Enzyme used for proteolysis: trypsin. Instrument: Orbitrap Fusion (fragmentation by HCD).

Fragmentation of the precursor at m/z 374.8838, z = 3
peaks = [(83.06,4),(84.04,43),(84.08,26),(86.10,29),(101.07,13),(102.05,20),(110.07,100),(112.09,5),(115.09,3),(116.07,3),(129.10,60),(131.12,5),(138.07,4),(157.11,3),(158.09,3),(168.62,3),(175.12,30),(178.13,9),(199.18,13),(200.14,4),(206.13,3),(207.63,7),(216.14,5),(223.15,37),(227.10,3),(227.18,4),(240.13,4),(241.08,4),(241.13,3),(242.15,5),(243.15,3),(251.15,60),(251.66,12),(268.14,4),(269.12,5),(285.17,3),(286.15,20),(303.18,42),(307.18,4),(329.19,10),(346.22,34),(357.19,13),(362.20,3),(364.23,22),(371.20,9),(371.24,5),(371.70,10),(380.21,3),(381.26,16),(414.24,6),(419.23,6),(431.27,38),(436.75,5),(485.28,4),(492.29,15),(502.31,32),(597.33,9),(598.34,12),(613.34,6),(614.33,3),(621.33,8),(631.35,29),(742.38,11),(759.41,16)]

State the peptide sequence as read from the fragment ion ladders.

For precursor m/z 374.8838 and charge 3+: neutral mass 1121.630 Da.

y series, read from the C-terminus, starting from water plus a proton (19.018):
y1 175.12: +156.10 = R
y2 303.18: +128.06 = Q
y3 431.27: +128.09 = K
y4 502.31: +71.04 = A
y5 631.35: +129.04 = E
y6 759.41: +128.06 = Q
Remaining mass between the last y ion and MH+: 363.23 = a gap of unknown composition

b series, read from the N-terminus, starting from a proton (1.007):
b2 251.15: +250.14 = possibly H + L/I (order not shown)
b3 364.23: +113.08 = L/I
b4 492.29: +128.06 = Q
b5 621.33: +129.04 = E

Putting the steps together: (250.14 Da)LQEAKQR. This is not a full sequence. Leu and Ile weigh the same, so both are written L.

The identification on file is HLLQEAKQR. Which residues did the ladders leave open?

250.14: HL, 250.143 by calculation
The whole peptide comes to 1121.631 Da, against 1121.630 measured.

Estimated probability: 99%
Explained peaks: 175.12 y1 | 303.18 y2 | 431.27 y3 | 216.14 y3 2+ | 502.31 y4 | 251.66 y4 2+ | 631.35 y5 | 759.41 y6 | 380.21 y6 2+ | 436.75 y7 2+ | 251.15 b2 | 364.23 b3 | 492.29 b4 | 621.33 b5 | 157.11 y1-H2O | 158.09 y1-NH3 | 285.17 y2-H2O | 286.15 y2-NH3 | 414.24 y3-NH3 | 207.63 y3-NH3 2+ | 485.28 y4-NH3 | 243.15 y4-NH3 2+ | 613.34 y5-H2O | 614.33 y5-NH3 | 307.18 y5-H2O 2+ | 742.38 y6-NH3 | 371.20 y6-H2O 2+ | 371.70 y6-NH3 2+ | 346.22 b3-H2O | 223.15 a2 | 199.18 internal LL-CO | 200.14 internal AK | 227.18 internal LL | 242.15 internal LQ | 84.04 immonium E-H2O | 84.08 immonium K-NH3 | 86.10 immonium L/I | 101.07 immonium Q | 102.05 immonium E | 110.07 immonium H | 112.09 immonium R-NH3